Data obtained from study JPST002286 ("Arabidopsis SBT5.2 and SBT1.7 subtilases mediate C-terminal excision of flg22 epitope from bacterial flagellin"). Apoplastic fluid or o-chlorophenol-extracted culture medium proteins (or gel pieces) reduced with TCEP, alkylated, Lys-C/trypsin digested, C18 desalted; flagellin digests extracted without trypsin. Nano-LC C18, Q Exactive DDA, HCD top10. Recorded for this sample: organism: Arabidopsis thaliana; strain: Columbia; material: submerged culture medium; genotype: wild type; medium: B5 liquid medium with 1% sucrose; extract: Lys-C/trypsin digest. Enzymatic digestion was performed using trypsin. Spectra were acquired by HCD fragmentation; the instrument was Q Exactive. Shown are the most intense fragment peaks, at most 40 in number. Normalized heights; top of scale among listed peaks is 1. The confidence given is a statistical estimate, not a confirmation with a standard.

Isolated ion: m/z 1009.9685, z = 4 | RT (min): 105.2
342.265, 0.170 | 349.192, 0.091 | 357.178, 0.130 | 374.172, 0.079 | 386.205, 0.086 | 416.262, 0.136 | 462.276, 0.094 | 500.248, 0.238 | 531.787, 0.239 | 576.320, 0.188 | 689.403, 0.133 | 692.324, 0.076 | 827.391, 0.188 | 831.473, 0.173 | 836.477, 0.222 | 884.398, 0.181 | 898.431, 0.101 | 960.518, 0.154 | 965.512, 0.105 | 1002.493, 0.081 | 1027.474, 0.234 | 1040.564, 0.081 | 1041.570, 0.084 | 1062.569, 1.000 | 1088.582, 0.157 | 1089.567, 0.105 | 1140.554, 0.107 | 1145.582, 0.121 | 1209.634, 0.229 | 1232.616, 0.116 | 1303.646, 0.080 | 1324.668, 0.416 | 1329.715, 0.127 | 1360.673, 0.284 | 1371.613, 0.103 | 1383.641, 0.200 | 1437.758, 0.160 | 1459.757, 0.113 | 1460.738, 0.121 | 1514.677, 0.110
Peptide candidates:
- SLGQNPTEAELQDMINEVDADGNGTIDFPEFLNLMAK [0.90]
PTMs: none | Monoisotopic mass: 4035.8718 Da | Matched intensity: 64% | Bonds covered: 18 of 36 | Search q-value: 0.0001 | Neutral mass: 4035.845 Da
Peak identities: 349.192 = y3+, 462.276 = y4+, 576.320 = y5+, 689.403 = y6+, 836.477 = y7+, 965.512 = y8+, 1062.569 = y9+, 531.787 = y9++, 1209.634 = y10+, 1324.668 = y11+, 1437.758 = y12+, 386.205 = b4+, 500.248 = b5+, 827.391 = b8+, 898.431 = b9+, 1027.474 = b10+, 1140.554 = b11+, 1383.641 = b13+, 1514.677 = b14+, 357.178 = internal LQD, 374.172 = internal FPE